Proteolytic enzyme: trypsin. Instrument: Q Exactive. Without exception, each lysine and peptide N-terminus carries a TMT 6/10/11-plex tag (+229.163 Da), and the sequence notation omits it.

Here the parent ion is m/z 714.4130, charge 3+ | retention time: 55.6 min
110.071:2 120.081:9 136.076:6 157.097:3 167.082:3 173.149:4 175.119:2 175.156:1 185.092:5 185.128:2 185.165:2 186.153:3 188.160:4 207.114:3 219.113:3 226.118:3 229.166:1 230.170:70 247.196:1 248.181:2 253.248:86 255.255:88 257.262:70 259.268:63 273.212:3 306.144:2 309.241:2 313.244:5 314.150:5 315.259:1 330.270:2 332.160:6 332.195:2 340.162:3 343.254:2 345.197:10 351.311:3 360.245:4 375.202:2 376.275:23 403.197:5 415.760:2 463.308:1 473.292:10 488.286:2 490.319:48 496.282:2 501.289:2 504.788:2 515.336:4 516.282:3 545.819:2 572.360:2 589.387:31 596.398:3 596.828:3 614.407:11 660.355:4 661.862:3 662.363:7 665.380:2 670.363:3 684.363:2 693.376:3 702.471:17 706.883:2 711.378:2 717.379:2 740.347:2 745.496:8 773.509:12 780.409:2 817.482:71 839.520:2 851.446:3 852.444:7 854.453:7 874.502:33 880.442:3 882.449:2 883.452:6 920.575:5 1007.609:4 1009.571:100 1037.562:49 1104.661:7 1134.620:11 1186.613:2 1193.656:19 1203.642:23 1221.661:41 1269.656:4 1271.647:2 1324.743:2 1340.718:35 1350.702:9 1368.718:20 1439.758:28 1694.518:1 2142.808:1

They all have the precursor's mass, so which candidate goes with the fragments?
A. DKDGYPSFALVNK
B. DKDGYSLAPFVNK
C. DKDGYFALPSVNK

Option: A; peptide: DKDGYPSFALVNK.

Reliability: 99%
Peak assignments:
immonium F: 120.08
immonium Y: 136.08
tag ion: 230.17
int. SFA: 306.14
int. PSF-18: 314.15
int. PSF: 332.16
int. FAL: 332.20
b1: 345.20
y1: 376.28
int. PSFA: 403.20
y2-17: 473.29
y2: 490.32
int. PSFAL: 516.28
y3-17: 572.36
y3: 589.39
int. KDGY: 693.38
y4: 702.47
b9-18^2: 711.38
y5: 773.51
b3: 817.48
b4: 874.50
y6: 920.58
y7: 1007.61
a5: 1009.57
b5: 1037.56
y8: 1104.66
b6: 1134.62
a7: 1193.66
b7-18: 1203.64
b7: 1221.66
y10: 1324.74
a8: 1340.72
b8-18: 1350.70
b8: 1368.72
b9: 1439.76